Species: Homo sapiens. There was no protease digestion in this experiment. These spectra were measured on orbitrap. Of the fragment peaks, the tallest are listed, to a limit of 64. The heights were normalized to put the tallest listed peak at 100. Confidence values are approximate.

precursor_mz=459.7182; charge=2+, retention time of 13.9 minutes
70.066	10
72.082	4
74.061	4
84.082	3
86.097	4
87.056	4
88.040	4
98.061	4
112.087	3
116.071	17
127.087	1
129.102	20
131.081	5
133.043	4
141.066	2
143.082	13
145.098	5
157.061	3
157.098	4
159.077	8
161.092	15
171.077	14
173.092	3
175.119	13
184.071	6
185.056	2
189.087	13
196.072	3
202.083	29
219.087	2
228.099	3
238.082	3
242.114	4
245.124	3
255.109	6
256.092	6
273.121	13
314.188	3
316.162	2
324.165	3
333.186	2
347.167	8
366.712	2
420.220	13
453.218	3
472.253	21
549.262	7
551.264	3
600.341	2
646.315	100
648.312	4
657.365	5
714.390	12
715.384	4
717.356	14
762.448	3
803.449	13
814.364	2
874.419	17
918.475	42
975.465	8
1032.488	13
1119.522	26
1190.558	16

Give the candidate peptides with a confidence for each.
NSAPESASR
Est. probability: 0.99
Alternatives: none

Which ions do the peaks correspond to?
ion	m/z
y1	175.119
y3	333.186
y4	420.220
y5	549.262
y6	646.315
y7	717.356
b2	202.083
b3	273.121
y3-NH3	316.162
b2-H2O	184.071
b2-NH3	185.056
b3-H2O	255.109
b3-NH3	256.092
a1	87.056
a3	245.124
imm P	70.066
imm R-NH3	112.087

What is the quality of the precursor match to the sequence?
With a calculated m/z of 459.7174, the error comes to +1.7 ppm.